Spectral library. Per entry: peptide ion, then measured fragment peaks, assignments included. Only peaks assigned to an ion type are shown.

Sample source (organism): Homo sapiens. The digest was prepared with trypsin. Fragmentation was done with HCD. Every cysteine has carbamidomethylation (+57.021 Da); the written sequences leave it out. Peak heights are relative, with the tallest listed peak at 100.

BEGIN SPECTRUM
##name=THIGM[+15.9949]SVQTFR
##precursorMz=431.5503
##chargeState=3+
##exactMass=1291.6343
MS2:
[110.072, 3] (immonium H)
[120.081, 7] (immonium F)
[158.092, 4] (y1-NH3)
[175.119, 16] (y1)
[211.119, 2] (a2)
[221.103, 2] (b2-H2O)
[221.128, 3] (internal TF-CO)
[239.114, 26] (b2)
[249.123, 2] (internal TF)
[267.145, 9] (y4-H2O++)
[276.151, 4] (y4++)
[278.632, 5] (b5++)
[305.161, 6] (y2-NH3)
[313.141, 6] (b6-H2O++)
[316.679, 4] (y5-H2O++)
[322.149, 3] (b6++)
[322.188, 9] (y2)
[325.684, 2] (y5++)
[352.198, 14] (b3)
[409.220, 17] (b4)
[423.235, 28] (y3)
[492.256, 3] (b5-CH4SO)
[533.284, 18] (y4-H2O)
[534.269, 25] (y4-NH3)
[551.294, 100] (y4)
[556.255, 16] (b5)
[579.290, 3] (b6-CH4SO)
[615.293, 3] (a6)
[625.277, 22] (b6-H2O)
[643.287, 24] (b6)
[650.365, 4] (y5)
[724.348, 3] (b7-H2O)
[737.397, 3] (y6)
END SPECTRUM
Reliability: confident, 99%

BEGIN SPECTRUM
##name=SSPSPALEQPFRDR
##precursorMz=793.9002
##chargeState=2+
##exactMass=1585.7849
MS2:
[112.087, 9] (immonium R-NH3)
[120.081, 7] (immonium F)
[147.077, 6] (a2)
[157.097, 16] (internal SP-CO)
[167.081, 5] (internal SP-H2O)
[169.098, 10] (internal PA)
[175.072, 5] (b2)
[175.119, 100] (y1)
[185.092, 29] (internal SP)
[254.114, 10] (b3-H2O)
[282.181, 6] (internal PAL)
[290.147, 7] (y2)
[353.184, 8] (internal PSPA)
[359.156, 5] (b4)
[606.313, 7] (y10-NH3++)
[614.828, 9] (y10++)
[673.341, 15] (y5-NH3)
[690.370, 8] (y5)
[698.358, 3] (y12-NH3++)
[706.864, 11] (y12++)
[707.367, 13] (y12++ 13C)
[784.895, 8] (parent-H2O++)
[785.393, 12] (parent-NH3++)
[800.412, 5] (y6-H2O)
[801.401, 11] (y6-NH3)
[818.431, 9] (y6)
[930.442, 13] (y7-NH3)
[947.465, 6] (y7)
[1043.535, 7] (y8-NH3)
[1211.617, 20] (y10-NH3)
[1228.628, 6] (y10)
[1298.638, 8] (y11-NH3)
[1315.662, 3] (y11)
[1395.706, 5] (y12-NH3)
[1412.677, 29] (b13)
END SPECTRUM
Reliability: confident, 99%

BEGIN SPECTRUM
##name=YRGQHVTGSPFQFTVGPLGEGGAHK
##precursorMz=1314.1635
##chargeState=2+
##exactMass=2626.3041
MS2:
[266.161, 28] (y2-H2O)
[284.171, 43] (y2)
[303.146, 14] (b2-NH3)
[320.171, 15] (b2)
[323.145, 11] (internal GQH)
[355.207, 10] (y3)
[412.231, 16] (y4)
[469.252, 66] (y5)
[505.251, 16] (b4)
[598.295, 15] (y6)
[642.312, 19] (b5)
[655.315, 44] (y7)
[713.384, 14] (a6)
[741.380, 33] (b6)
[795.386, 12] (b14-NH3++)
[842.427, 16] (b7)
[865.452, 35] (y9)
[899.448, 11] (b8)
[904.468, 13] (y10-H2O)
[922.474, 100] (y10)
[968.473, 18] (b9-H2O)
[969.465, 18] (b9-NH3)
[986.482, 31] (b9)
[1021.545, 19] (y11)
[1122.590, 24] (y12)
[1230.606, 10] (b11)
[1231.610, 11] (b11 13C)
[1269.669, 11] (y13)
[1305.642, 78] (parent-NH3++)
[1358.664, 12] (b12)
[1359.662, 18] (b12 13C)
[1505.737, 13] (b13)
[1506.736, 20] (b13 13C)
[1641.848, 12] (y16)
[1677.841, 17] (a15)
[1705.844, 24] (b15)
[1762.878, 11] (b16)
END SPECTRUM
Reliability: confident, 99%

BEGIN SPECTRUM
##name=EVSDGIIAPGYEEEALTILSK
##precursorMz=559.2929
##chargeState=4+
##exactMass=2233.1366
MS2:
[201.123, 58] (a2)
[211.108, 18] (b2-H2O)
[216.135, 19] (y2-H2O)
[226.119, 16] (internal APG)
[234.145, 84] (y2)
[260.088, 50] (internal SDG)
[284.196, 13] (internal GII)
[286.140, 13] (internal DGI)
[298.142, 15] (b3-H2O)
[318.145, 39] (internal PGY)
[347.229, 75] (y3)
[373.173, 17] (internal SDGI)
[413.168, 27] (b4-H2O)
[447.188, 55] (internal PGYE)
[460.315, 36] (y4)
[470.189, 47] (b5-H2O)
[488.198, 20] (b5)
[561.361, 100] (y5)
[573.289, 31] (a6)
[576.230, 39] (internal PGYEE)
[583.272, 47] (b6-H2O)
[601.283, 56] (b6)
[674.445, 57] (y6)
[705.272, 31] (internal PGYEEE)
[745.484, 40] (y7)
[874.522, 18] (y8)
[1003.567, 16] (y9)
END SPECTRUM
Reliability: confident, 99%